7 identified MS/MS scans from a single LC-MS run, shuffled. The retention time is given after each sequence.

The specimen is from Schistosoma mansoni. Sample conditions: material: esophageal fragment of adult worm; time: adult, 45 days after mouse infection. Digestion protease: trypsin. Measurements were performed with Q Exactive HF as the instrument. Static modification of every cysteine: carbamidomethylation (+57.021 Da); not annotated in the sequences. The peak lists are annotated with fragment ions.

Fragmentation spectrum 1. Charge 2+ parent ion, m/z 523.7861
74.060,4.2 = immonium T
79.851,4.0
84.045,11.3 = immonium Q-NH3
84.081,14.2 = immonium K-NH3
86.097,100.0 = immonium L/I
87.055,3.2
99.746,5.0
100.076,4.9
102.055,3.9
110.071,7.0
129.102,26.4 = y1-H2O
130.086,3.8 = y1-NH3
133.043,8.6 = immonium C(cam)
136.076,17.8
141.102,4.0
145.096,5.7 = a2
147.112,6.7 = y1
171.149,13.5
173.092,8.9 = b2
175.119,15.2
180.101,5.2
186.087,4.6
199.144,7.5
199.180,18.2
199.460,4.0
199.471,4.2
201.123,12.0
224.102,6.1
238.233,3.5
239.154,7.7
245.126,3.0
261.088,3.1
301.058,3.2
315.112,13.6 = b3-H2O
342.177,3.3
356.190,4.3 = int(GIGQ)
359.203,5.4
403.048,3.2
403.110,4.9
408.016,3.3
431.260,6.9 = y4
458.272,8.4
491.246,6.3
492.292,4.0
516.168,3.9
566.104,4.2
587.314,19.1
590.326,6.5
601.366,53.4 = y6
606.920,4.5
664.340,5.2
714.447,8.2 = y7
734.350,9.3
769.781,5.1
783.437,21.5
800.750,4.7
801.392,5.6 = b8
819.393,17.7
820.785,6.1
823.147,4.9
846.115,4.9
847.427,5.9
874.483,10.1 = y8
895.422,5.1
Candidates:
1) ATCIGIGQVK (prob. 99%)
Another precursor seems to contribute: VVLM[Oxidation]EVPSR/2 at m/z 523.29, with y1 175.119, b2 199.144, y3 359.203, y4 458.272, y5 587.314, y6 734.350, y7 847.427
RT: 35.4 min

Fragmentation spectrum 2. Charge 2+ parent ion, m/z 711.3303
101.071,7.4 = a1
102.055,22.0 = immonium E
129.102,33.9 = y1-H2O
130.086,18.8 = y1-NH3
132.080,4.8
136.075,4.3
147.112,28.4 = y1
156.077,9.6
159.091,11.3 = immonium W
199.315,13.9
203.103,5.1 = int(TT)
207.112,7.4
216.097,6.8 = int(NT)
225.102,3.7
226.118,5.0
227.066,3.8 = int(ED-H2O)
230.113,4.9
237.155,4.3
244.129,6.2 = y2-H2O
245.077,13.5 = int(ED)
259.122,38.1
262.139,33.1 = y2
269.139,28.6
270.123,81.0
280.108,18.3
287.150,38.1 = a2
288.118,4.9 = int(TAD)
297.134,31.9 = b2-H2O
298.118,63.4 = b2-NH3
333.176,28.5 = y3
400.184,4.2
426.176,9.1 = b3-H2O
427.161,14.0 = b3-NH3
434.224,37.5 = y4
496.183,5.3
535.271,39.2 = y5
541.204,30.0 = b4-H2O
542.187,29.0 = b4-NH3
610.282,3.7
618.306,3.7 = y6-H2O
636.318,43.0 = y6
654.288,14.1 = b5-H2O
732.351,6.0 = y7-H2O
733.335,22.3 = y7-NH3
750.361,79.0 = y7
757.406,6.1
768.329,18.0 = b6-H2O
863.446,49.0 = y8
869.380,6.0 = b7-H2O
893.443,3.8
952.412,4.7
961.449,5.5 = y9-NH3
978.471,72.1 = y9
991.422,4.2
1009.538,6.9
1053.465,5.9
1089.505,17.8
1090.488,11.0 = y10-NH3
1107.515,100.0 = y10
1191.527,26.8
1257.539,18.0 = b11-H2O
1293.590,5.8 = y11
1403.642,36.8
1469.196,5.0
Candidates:
1) QWEDLNTTTADK (prob. 99%)
RT: 39.7 min

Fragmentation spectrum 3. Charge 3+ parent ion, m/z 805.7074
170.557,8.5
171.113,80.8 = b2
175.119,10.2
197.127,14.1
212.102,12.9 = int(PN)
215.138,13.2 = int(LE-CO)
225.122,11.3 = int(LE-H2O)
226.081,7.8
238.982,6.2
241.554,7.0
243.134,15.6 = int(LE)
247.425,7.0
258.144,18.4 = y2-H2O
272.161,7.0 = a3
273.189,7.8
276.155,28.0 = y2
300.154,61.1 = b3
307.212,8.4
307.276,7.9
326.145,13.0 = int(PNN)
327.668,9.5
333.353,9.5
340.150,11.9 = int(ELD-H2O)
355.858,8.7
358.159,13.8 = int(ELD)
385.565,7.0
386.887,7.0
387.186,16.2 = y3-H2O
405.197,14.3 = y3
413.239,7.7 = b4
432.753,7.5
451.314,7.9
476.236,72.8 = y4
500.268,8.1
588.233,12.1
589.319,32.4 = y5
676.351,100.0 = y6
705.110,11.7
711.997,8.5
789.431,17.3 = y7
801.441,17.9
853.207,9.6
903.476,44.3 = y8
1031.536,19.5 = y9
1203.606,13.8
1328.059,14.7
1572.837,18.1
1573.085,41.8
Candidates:
1) GLELDPNNENCQQNLSIAEEK (prob. 99%)
RT: 52.1 min

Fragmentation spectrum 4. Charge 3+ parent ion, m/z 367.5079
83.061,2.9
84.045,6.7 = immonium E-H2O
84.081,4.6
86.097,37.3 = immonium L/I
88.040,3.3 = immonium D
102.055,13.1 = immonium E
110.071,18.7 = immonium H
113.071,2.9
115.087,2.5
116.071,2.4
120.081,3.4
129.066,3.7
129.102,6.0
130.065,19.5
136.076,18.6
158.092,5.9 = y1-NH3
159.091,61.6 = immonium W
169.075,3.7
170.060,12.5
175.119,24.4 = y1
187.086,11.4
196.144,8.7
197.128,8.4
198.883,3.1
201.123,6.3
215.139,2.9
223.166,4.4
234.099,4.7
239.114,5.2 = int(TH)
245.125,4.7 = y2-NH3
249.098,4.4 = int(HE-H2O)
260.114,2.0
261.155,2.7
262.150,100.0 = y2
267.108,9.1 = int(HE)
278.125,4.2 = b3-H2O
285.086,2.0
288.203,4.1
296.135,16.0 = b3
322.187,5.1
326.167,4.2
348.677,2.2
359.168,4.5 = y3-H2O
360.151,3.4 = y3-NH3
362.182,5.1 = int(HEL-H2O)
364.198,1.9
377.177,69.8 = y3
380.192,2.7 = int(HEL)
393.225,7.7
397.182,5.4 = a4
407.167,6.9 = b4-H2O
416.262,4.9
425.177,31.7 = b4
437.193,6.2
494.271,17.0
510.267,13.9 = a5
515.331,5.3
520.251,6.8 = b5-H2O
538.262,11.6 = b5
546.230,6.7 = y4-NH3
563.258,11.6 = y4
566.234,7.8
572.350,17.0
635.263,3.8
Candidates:
1) GTHELWDSR (prob. 99%)
RT: 32.1 min

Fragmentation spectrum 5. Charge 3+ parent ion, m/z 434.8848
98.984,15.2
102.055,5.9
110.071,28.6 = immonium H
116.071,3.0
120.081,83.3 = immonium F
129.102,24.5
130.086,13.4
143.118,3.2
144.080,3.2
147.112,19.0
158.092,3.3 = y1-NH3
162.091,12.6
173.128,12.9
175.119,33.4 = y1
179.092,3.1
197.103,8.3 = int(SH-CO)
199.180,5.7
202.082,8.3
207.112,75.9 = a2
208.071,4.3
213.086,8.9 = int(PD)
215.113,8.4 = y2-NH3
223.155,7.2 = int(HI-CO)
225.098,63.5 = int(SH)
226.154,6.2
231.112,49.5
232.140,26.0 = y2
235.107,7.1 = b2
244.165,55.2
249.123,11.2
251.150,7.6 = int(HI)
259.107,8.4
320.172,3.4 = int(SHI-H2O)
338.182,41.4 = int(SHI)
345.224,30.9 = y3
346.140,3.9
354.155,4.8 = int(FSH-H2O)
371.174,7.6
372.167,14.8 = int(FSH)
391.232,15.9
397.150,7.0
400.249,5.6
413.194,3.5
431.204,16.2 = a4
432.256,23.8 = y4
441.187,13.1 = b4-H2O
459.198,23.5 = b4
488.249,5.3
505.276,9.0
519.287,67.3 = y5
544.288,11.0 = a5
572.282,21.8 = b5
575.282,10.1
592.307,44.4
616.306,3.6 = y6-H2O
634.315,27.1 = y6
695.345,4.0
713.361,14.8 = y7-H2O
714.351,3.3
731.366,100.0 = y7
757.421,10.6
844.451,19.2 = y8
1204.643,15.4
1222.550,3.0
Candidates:
1) SFSHIPDSSIGR (prob. 98%)
RT: 36.4 min

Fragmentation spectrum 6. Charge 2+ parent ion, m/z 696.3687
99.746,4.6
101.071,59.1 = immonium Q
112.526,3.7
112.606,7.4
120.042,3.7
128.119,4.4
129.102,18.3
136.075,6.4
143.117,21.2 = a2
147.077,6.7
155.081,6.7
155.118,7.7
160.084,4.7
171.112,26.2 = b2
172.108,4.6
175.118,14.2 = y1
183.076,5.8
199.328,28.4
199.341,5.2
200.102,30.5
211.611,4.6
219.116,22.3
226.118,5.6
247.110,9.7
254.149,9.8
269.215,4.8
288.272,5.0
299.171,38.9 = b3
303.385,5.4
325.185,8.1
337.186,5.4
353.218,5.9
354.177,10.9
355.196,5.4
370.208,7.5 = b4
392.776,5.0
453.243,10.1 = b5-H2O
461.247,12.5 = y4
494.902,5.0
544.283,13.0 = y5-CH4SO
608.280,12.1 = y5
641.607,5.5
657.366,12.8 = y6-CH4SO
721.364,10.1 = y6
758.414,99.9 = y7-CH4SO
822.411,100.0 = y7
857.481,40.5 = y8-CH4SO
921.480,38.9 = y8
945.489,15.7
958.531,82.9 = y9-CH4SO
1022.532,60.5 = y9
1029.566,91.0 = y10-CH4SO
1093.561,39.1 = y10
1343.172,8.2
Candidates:
1) VAQATVTIM[Oxidation]NTAR (prob. 99%)
RT: 31.9 min

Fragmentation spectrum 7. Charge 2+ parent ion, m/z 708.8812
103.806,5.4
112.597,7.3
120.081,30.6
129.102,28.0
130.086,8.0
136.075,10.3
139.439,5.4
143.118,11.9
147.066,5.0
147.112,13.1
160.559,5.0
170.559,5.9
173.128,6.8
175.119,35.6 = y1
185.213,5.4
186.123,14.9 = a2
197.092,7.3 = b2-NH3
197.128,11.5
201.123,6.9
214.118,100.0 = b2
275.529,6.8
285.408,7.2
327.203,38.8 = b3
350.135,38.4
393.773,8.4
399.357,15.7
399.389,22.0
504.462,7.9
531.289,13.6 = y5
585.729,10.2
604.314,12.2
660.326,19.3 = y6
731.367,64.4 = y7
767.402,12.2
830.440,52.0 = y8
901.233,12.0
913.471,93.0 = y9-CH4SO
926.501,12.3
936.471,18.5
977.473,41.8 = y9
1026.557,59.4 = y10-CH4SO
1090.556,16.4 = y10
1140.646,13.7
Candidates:
1) VNIIM[Oxidation]VAEGAIDR (prob. 99%)
RT: 68.3 min